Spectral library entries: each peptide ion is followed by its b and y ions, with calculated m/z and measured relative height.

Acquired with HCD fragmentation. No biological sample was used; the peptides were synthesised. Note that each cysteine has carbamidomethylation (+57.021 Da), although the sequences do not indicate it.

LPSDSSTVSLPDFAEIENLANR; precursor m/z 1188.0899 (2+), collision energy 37
175.12,1402 y1
211.14,870 b2
289.16,361 y2
298.18,426 b3
360.20,825 y3
413.20,973 b4
473.28,410 y4
500.24,701 b5
587.33,2113 y5
646.32,307 y11++
688.31,578 b7
716.37,787 y6
751.39,254 y13++
829.45,1551 y7
874.42,271 b9
958.50,828 y8
1029.53,975 y9
1176.60,3806 y10
1291.63,523 y11
1388.68,9999 y12
1501.76,1037 y13
1588.80,3322 y14
1687.86,691 y15

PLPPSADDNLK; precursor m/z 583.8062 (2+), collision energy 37
147.11,1623 y1
211.14,2097 b2
260.20,646 y2
308.20,97 b3
374.24,1252 y3
430.21,6806 y8++
478.74,9999 y9++
489.27,1234 y4
604.29,737 y5
675.33,1393 y6
762.36,4221 y7
859.42,8276 y8
956.47,4560 y9
1020.50,123 b10

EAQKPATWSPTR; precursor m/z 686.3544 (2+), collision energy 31
175.12,240 y1
201.09,197 b2
276.17,25 y2
329.15,862 b3
373.22,258 y3
457.24,114 b4
458.24,232 y8++
460.25,417 y4
522.29,881 y9++
554.29,80 b5
586.31,141 y10++
621.83,302 y11++
625.33,46 b6
646.33,391 y5
726.38,34 b7
747.38,424 y6
818.42,453 y7
912.46,41 b8
915.47,9999 y8
999.49,52 b9
1043.56,779 y9
1171.62,106 y10
1197.59,30 b11

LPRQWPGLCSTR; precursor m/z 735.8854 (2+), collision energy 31
175.12,8251 y1
211.14,414 b2
276.17,1119 y2
363.20,871 y3
367.25,3176 b3
495.30,1432 b4
523.23,954 y4
598.31,508 b10++
630.82,6928 y10++
648.83,422 b11++
679.34,3130 y11++
681.38,4731 b5
693.33,1523 y6
790.39,9999 y7
835.46,1143 b7
948.54,2368 b8
976.47,3930 y8
1104.53,4467 y9
1108.57,706 b9
1195.60,471 b10
1296.65,1334 b11

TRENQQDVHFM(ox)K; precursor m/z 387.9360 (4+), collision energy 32
147.11,6952 y1
251.12,2052 b4++
258.16,5986 b2
289.64,8168 y4++
294.15,4287 y2
315.15,864 b5++
339.18,6381 y5++
387.20,7485 b3
396.69,2705 y6++
441.22,8041 y3
483.23,2248 y11+++
501.24,9999 b4
578.28,6044 y4
629.30,1874 b5
677.34,1341 y5
792.37,901 y6

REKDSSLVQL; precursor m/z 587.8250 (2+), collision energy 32
132.10,3796 y1
260.16,3691 y2
286.15,344 b2
308.66,257 b5++
352.17,150 b6++
359.23,599 y3
408.71,2414 b7++
414.25,521 b3
458.25,1686 b8++
522.28,2612 b9++
529.27,2514 b4
616.30,1036 b5
703.34,1343 b6
816.42,5903 b7
915.49,9999 b8

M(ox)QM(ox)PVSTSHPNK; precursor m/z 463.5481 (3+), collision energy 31
147.11,912 y1
276.10,3816 b2
342.18,1221 y6++
358.21,6025 y3
385.69,1239 y7++
423.14,6010 b3
483.75,9369 y9++
495.27,1406 y4
557.27,2661 y10++
582.30,1804 y5
619.26,1182 b5
683.35,3413 y6
770.38,9999 y7
966.50,1467 y9

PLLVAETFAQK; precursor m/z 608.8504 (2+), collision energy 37
147.11,1227 y1
211.14,9999 b2
275.17,1194 y2
324.23,4157 b3
346.21,2350 y3
423.30,561 b4
493.28,1299 y4
594.32,1551 y5
623.38,257 b6
723.37,802 y6
794.40,2802 y7
893.47,2057 y8
1006.56,1858 y9
1119.64,553 y10

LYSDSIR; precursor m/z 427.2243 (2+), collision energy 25
175.12,209 y1
277.15,967 b2
288.20,50 y2
364.19,74 b3
370.68,138 y6++
375.24,969 y3
490.26,637 y4
577.29,9999 y5
740.36,3127 y6

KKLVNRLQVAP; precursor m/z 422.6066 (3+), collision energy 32
116.07,9999 y1
129.10,5444 b2++
187.11,1004 y2
257.20,613 b2
286.18,83 y3
370.28,127 b3
414.23,259 y4
426.79,512 b7++
490.82,6259 b8++
540.36,3493 b9++
575.87,1815 b10++
683.42,105 y6
980.64,309 b8

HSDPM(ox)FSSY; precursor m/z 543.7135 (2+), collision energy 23
182.08,9794 y1
225.10,130 b2
269.11,9999 y2
292.61,2099 b5++
340.13,1615 b3
356.15,2265 y3
366.14,3713 b6++
409.66,3879 b7++
437.18,245 b4
453.18,497 b8++
503.21,1080 y4
584.21,7704 b5
731.28,9276 b6
747.30,448 y6
818.31,8378 b7
905.35,6347 b8

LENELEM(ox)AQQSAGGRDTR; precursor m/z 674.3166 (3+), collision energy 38
175.12,1106 y1
243.13,2644 b2
276.17,9999 y2
357.18,1334 b3
366.69,77 y7++
391.19,312 y3
410.21,314 y8++
474.24,354 y9++
486.22,614 b4
538.27,504 y10++
573.78,1284 y11++
599.30,51 b5
604.32,91 y5
647.30,836 y12++
661.34,67 y6
711.82,859 y13++
728.35,83 b6
732.37,98 y7
768.37,746 y14++
815.88,64 b15++
819.41,202 y8
832.89,371 y15++
889.91,451 y16++
946.42,72 b8
947.47,197 y9
954.43,773 y17++
1146.56,74 y11

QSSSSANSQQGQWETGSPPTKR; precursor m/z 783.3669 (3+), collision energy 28
175.12,858 y1
216.10,3293 b2
299.69,3889 y5++
303.13,888 b3
422.24,2165 y8++
486.76,893 y9++
501.31,654 y4
579.80,3227 y10++
598.37,5610 y5
643.83,983 y11++
672.34,4809 y12++
685.40,1257 y6
736.37,3601 y13++
742.42,3029 y7
800.40,3008 y14++
843.47,4135 y8
843.91,8866 y15++
900.93,9999 y16++
936.45,9154 y17++
972.51,2337 y9
979.97,6020 y18++
1023.49,5385 y19++
1067.00,7797 y20++
1110.52,3857 y21++
1158.59,1605 y10
1343.67,1352 y12